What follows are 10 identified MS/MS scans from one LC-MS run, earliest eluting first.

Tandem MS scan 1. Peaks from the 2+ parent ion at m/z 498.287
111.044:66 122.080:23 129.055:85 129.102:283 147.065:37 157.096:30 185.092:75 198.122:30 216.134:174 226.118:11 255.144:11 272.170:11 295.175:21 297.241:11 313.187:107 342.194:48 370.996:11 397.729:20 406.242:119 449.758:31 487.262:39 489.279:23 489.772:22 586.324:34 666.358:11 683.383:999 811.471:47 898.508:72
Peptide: PSKPVSQPR (prob. 99%)
Fragment matches: 272.17 y2+ +PR; 487.26 y4+ +SQ; 586.32 y5+ +V; 683.38 y6+ +P; 342.19 y6++; 811.47 y7+ +K; 406.24 y7++; 898.51 y8+ +S; 449.76 y8++; 185.09 b2+ +PS; 313.19 b3+ +K; 255.14 y2-NH3+; 666.36 y6-NH3+; 397.73 y7-NH3++; 295.18 b3-H2O+; 157.10 a2+; 489.28 p-H2O++; 489.77 p-NH3++; 198.12 int QP-CO; 216.13 int SK; 226.12 int QP

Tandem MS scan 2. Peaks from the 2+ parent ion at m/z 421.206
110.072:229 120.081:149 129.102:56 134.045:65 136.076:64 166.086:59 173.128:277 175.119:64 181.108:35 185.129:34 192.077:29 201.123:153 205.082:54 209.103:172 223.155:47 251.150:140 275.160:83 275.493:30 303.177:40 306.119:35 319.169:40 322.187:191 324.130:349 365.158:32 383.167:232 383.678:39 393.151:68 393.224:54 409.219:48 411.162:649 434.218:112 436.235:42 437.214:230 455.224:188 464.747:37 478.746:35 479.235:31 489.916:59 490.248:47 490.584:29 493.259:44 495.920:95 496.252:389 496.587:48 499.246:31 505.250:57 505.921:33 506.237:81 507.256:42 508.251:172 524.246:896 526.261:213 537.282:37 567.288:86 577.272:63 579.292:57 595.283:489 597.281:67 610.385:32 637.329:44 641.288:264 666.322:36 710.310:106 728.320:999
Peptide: ISDAHLAD (prob. 99%)
Fragment matches: 134.05 y1+ +D; 205.08 y2+ +A; 455.22 y4+ +HL; 526.26 y5+ +A; 641.29 y6+ +D; 728.32 y7+ +S; 201.12 b2+ +IS; 524.25 b5+ +DAH; 637.33 b6+ +L; 319.17 b6++; 437.21 y4-H2O+; 508.25 y5-H2O+; 710.31 y7-H2O+; 506.24 b5-H2O+; 173.13 a2+; 496.25 a5+; 181.11 int AH-CO; 185.13 int LA; 209.10 int AH; 223.16 int HL-CO; 251.15 int HL; 322.19 int AHL; 324.13 int DAH; 393.22 int AHLA; 411.16 int SDAH; 110.07 immonium H

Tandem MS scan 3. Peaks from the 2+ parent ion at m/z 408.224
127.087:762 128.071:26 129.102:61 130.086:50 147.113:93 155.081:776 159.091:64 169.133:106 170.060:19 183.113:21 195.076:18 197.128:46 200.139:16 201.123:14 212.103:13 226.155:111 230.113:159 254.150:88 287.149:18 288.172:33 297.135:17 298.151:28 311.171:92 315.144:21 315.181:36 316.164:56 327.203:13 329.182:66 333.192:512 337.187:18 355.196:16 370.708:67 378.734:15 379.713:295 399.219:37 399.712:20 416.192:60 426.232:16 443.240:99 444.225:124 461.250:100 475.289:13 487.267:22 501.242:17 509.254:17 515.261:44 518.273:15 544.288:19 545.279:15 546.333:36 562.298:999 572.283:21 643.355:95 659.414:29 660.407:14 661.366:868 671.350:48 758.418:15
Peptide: GPVTQWK (prob. 99%)
Fragment matches: 147.11 y1+ +K; 333.19 y2+ +W; 461.25 y3+ +Q; 562.30 y4+ +T; 661.37 y5+ +V; 758.42 y6+ +P; 379.71 y6++; 155.08 b2+ +GP; 254.15 b3+ +V; 355.20 b4+ +T; 129.10 y1-H2O+; 130.09 y1-NH3+; 315.18 y2-H2O+; 316.16 y2-NH3+; 443.24 y3-H2O+; 444.23 y3-NH3+; 544.29 y4-H2O+; 643.36 y5-H2O+; 370.71 y6-H2O++; 337.19 b4-H2O+; 127.09 a2+; 226.16 a3+; 327.20 a4+; 399.22 p-H2O++; 399.71 p-NH3++; 169.13 int PV-CO; 183.11 int VT-H2O; 197.13 int PV; 201.12 int VT; 212.10 int TQ-H2O; 230.11 int TQ; 287.15 int QW-CO; 311.17 int VTQ-H2O; 315.14 int QW; 329.18 int VTQ; 416.19 int TQW; 426.23 int PVTQ; 515.26 int VTQW; 159.09 immonium W

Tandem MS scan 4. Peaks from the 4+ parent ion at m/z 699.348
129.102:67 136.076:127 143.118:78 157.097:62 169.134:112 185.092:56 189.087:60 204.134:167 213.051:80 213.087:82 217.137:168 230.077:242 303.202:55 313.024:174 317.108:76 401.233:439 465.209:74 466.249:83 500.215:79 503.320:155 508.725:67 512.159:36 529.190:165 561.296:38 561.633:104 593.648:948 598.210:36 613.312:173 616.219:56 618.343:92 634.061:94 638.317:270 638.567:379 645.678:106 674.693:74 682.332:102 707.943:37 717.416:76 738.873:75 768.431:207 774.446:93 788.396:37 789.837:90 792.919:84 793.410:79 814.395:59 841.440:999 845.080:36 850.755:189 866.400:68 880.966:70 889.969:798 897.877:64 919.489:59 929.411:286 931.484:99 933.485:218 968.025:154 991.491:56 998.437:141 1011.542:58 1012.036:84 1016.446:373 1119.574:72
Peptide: RIMPDSNDSPPAEREPGEVVDSLVGK (prob. 90%)
Fragment matches: 204.13 y2+ +GK; 303.20 y3+ +V; 503.32 y5+ +SL; 618.34 y6+ +D; 717.42 y7+ +V; 792.92 y15++; 841.44 y16++ +P; 561.30 y16+++; 889.97 y17++ +P; 593.65 y17+++; 933.49 y18++ +S; 401.23 b3+ +RIM; 613.31 b5+ +PD; 814.40 b7+ +SN; 929.41 b8+ +D; 465.21 b8++; 1016.45 b9+ +S; 508.73 b9++; 129.10 y1-H2O+; 880.97 y17-H2O++; 682.33 b6-H2O+; 998.44 b9-H2O+; 500.22 b9-NH3++; 157.10 int VG; 185.09 int SP; 213.09 int PD; 230.08 int ND; 317.11 int DSN; 529.19 int PDSND; 616.22 int PDSNDS

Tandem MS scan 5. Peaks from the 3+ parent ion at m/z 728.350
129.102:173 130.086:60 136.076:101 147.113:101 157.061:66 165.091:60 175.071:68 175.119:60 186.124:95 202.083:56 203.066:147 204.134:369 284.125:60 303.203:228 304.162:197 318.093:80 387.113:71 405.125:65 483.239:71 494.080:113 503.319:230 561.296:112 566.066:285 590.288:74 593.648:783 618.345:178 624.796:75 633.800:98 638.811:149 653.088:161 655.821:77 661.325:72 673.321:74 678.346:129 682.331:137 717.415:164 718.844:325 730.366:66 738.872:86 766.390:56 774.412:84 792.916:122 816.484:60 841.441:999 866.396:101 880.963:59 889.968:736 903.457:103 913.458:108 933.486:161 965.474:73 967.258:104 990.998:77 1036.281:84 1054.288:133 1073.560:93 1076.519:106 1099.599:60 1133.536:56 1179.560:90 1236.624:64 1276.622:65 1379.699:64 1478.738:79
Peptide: SN[Deamidated]DSPPAEREPGEVVDSLVGK (prob. 90%)
Fragment matches: 147.11 y1+ +K; 204.13 y2+ +G; 303.20 y3+ +V; 503.32 y5+ +SL; 618.35 y6+ +D; 717.42 y7+ +V; 816.48 y8+ +V; 1099.60 y11+ +PGE; 792.92 y15++; 841.44 y16++ +P; 889.97 y17++ +P; 933.49 y18++ +S; 991.00 y19++ +D; 203.07 b2+ +SN[Deamidated]; 318.09 b3+ +D; 405.13 b4+ +S; 129.10 y1-H2O+; 130.09 y1-NH3+; 186.12 y2-H2O+; 880.96 y17-H2O++; 387.11 b4-H2O+; 175.07 a2+; 284.13 int EPG

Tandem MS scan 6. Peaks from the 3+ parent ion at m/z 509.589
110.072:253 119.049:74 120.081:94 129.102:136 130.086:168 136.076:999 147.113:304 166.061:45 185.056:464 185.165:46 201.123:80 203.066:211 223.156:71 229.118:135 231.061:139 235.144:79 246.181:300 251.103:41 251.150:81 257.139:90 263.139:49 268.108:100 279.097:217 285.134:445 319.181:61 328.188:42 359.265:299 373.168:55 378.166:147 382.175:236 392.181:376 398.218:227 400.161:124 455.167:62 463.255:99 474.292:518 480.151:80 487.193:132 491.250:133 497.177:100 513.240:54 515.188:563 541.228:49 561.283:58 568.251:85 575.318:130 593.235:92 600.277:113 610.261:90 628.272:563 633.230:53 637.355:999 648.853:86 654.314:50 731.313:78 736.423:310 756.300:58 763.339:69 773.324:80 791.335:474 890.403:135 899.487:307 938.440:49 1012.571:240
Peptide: DDFHIYVYDLVK (prob. 99%)
Fragment matches: 147.11 y1+ +K; 246.18 y2+ +V; 359.27 y3+ +L; 474.29 y4+ +D; 637.36 y5+ +Y; 319.18 y5++; 736.42 y6+ +V; 899.49 y7+ +Y; 1012.57 y8+ +I; 575.32 y9++ +H; 648.85 y10++ +F; 231.06 b2+ +DD; 515.19 b4+ +FH; 628.27 b5+ +I; 791.34 b6+ +Y; 890.40 b7+ +V; 129.10 y1-H2O+; 130.09 y1-NH3+; 497.18 b4-H2O+; 610.26 b5-H2O+; 773.32 b6-H2O+; 203.07 a2+; 487.19 a4+; 600.28 a5+; 763.34 a6+; 201.12 int DL-CO; 223.16 int HI-CO; 229.12 int DL; 235.14 int YV-CO; 251.10 int YD-CO; 251.15 int HI; 257.14 int FH-CO; 263.14 int YV; 279.10 int YD; 285.13 int FH; 328.19 int DLV; 378.17 int VYD; 392.18 int YDL; 398.22 int FHI; 400.16 int DFH; 491.25 int VYDL; 541.23 int YVYD; 561.28 int FHIY; 110.07 immonium H; 120.08 immonium F; 136.08 immonium Y

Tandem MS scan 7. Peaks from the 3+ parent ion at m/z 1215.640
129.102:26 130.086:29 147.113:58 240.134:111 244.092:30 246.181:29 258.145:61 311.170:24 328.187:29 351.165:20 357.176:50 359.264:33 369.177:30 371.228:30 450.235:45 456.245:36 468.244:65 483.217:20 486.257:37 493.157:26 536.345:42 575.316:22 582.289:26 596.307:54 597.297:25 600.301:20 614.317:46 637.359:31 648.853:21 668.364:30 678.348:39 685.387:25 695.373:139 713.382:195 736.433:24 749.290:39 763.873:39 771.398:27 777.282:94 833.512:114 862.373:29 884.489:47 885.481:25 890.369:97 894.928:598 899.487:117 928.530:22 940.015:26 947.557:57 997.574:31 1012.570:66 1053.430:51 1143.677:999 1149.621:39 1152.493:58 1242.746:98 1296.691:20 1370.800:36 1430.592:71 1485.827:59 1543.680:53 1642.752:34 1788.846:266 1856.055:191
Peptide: [Gln->pyro-Glu]-QHGWKDGDEPLTQWKGTVLDQVPVNPSLYLIK (prob. 90%)
Fragment matches: 147.11 y1+ +K; 536.35 y4+ +YLI; 833.51 y7+ +PSL; 947.56 y8+ +N; 1143.68 y10+ +PV; 1242.75 y11+ +V; 1370.80 y12+ +Q; 1485.83 y13+ +D; 1856.06 y17+; 928.53 y17++; 129.10 y1-H2O+; 130.09 y1-NH3+; 240.13 int GTV-H2O; 258.15 int GTV; 311.17 int PVN; 328.19 int VLD; 357.18 int LDQ; 371.23 int GTVL; 456.25 int VLDQ

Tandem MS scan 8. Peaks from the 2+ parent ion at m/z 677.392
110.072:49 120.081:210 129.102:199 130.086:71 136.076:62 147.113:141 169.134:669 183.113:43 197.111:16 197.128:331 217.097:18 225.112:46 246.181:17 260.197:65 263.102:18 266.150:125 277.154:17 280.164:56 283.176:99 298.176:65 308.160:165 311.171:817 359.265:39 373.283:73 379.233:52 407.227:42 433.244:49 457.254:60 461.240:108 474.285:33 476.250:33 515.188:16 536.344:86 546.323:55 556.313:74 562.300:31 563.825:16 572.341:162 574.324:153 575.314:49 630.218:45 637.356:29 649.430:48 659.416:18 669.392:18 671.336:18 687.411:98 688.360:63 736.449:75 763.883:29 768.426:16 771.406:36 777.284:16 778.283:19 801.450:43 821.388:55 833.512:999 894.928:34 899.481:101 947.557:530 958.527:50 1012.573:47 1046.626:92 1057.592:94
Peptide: [Gln->pyro-Glu]-QVPVNPSLYLIK (prob. 99%)
Fragment matches: 147.11 y1+ +K; 260.20 y2+ +I; 373.28 y3+ +L; 536.34 y4+ +Y; 649.43 y5+ +L; 833.51 y7+ +PS; 947.56 y8+ +N; 474.29 y8++; 1046.63 y9+ +V; 572.34 y10++ +P; 308.16 b3+ +[Gln->pyro-Glu]-QVP; 407.23 b4+ +V; 129.10 y1-H2O+; 130.09 y1-NH3+; 563.83 y10-NH3++; 183.11 a2+; 280.16 a3+; 379.23 a4+; 298.18 int PSL; 311.17 int PVN; 461.24 int PSLY; 574.32 int PSLYL; 687.41 int PSLYLI; 136.08 immonium Y

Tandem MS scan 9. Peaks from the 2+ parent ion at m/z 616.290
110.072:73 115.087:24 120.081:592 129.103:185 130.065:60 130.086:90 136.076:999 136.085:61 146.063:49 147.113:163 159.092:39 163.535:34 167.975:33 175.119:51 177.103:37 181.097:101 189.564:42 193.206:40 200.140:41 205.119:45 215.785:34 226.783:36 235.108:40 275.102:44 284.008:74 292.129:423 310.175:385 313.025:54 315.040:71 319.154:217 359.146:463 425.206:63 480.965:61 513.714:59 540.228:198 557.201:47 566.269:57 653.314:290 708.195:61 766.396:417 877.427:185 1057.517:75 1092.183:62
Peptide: [Carbamyl]-MYQLLDDYK (prob. 99%)
Fragment matches: 147.11 y1+ +K; 310.18 y2+ +Y; 425.21 y3+ +D; 540.23 y4+ +D; 653.31 y5+ +L; 766.40 y6+ +L; 1057.52 y8+ +YQ; 129.10 y1-H2O+; 130.09 y1-NH3+; 877.43 y7-NH3+; 292.13 int YQ; 136.08 immonium Y

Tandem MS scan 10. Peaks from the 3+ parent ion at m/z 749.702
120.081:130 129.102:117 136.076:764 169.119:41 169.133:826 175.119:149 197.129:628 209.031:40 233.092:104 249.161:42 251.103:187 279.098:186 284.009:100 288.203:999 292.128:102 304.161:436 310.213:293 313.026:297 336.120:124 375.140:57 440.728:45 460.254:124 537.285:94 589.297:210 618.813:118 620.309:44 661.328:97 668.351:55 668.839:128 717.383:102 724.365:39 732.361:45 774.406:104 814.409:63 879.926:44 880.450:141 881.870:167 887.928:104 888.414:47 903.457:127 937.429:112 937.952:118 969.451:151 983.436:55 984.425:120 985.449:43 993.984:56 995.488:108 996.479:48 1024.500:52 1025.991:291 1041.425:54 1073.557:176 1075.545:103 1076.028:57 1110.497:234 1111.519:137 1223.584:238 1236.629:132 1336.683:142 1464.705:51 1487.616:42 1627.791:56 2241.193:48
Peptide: PVLYM[Oxidation]YQLLDDYKEGDLR (prob. 99%)
Fragment matches: 175.12 y1+ +R; 288.20 y2+ +L; 460.25 y4+ +GD; 589.30 y5+ +E; 717.38 y6+ +K; 880.45 y7+ +Y; 440.73 y7++; 995.49 y8+ +D; 1110.50 y9+ +D; 1223.58 y10+ +L; 1336.68 y11+ +L; 668.84 y11++; 1464.71 y12+ +Q; 1627.79 y13+ +Y; 814.41 y13++; 887.93 y14++ +M[Oxidation]; 969.45 y15++ +Y; 1025.99 y16++ +L; 1075.55 y17++ +V; 197.13 b2+ +PV; 310.21 b3+ +L; 620.31 b5+ +YM[Oxidation]; 1024.50 b8+ +YQL; 724.37 y12-NH3++; 169.13 a2+; 251.10 int DY-CO; 279.10 int DY; 292.13 int YQ; 136.08 immonium Y

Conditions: The sample comes from Homo sapiens. Fragmentation method: HCD.